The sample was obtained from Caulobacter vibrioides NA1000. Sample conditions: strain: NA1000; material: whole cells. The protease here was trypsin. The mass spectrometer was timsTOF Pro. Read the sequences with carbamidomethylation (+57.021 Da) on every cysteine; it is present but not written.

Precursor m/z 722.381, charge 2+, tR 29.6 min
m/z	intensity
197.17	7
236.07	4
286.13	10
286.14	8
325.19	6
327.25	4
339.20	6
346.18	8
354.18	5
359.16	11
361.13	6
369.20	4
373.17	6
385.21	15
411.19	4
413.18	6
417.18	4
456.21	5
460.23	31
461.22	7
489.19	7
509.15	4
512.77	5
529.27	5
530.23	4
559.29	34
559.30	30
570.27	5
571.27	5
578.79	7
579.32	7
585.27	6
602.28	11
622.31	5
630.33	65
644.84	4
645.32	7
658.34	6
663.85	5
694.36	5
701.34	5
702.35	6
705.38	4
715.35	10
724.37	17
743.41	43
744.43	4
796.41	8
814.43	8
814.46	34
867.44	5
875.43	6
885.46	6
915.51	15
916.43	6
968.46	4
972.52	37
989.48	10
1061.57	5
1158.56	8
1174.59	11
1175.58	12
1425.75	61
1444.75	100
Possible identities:
#1 VGIDSGTALAVNNGR, probability 99%
Mods: none | Elemental formula: C59H102N20O22 | Share of listed intensity explained: 45% | Cleavages seen: 10 of 14 | Source protein: Two-component response regulator (CCNA_02783, A0A0H3CD37) | Organism: Caulobacter vibrioides
Peak labels: {"y3": 346.18, "y4": 460.23, "y5": 559.29, "y6": 630.33, "y7": 743.41, "y8": 814.46, "y9": 915.51, "y10": 972.52, "y12": 1174.59, "b4": 385.21, "b6": 529.27, "b8": 701.34, "b9": 814.43, "b10": 885.46, "y12-H2O++": 578.79, "y14-H2O++": 663.85, "b9-H2O": 796.41, "int(GID)": 286.14, "int(DSGT)": 361.13, "y12 iso1": 1175.58}